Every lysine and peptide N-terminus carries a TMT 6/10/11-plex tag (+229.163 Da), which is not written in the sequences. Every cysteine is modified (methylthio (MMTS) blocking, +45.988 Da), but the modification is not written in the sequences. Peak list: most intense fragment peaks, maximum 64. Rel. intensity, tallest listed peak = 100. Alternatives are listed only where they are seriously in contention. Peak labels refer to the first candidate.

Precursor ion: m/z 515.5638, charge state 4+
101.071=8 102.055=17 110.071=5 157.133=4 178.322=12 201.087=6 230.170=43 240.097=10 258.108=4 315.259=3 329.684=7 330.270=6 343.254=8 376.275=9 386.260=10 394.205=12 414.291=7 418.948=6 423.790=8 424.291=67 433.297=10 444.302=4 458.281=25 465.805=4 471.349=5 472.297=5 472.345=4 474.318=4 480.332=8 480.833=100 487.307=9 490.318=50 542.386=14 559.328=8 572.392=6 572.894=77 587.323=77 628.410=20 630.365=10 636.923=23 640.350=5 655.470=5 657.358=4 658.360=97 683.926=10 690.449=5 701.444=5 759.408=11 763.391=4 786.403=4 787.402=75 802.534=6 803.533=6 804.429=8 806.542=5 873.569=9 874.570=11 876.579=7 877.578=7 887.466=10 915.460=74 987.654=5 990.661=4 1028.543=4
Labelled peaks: 376.275 is y1 +K, 433.297 is y2 +G, 490.318 is y3 +G, 424.291 is y4++ +K, 480.833 is y5++ +L, 572.894 is y7++ +LA, 636.923 is y8++ +Q, 701.444 is y9++ +E, 343.254 is b1 +L, 458.281 is b2 +D, 587.323 is b3 +E, 658.360 is b4 +A, 787.402 is b5 +E, 915.460 is b6 +Q, 1028.543 is b7 +L, 628.410 is y8-NH3++, 640.350 is b4-H2O, 315.259 is a1, 559.328 is a3, 630.365 is a4, 759.408 is a5, 887.466 is a6, 201.087 is int EA, 240.097 is int EQ-H2O, 258.108 is int EQ, 471.349 is int LK, 542.386 is int ALK, 655.470 is int LALK, 101.071 is Q immonium, 102.055 is E immonium, 230.170 is cleaved tag
Top candidate: LDEAEQLALKGGK (50%) / LDEAEQIALKGGK (50%)
Mass alone cannot separate the I and L versions.
Neutral mass: 2058.226 Da

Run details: The sample derives from Mus musculus. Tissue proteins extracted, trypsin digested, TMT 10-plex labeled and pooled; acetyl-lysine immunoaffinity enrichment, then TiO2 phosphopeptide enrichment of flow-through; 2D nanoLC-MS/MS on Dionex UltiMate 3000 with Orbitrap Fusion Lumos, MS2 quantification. Sample details: strain: C57BL/6J; material: quadriceps muscle; extract: TiO2 phosphopeptide enrichment (acetyl-lysine flow-through); sex: female; mixed groups: young, aged, aged + Corylin, pooled reference. The protease here was trypsin. Instrument used: Orbitrap Fusion Lumos.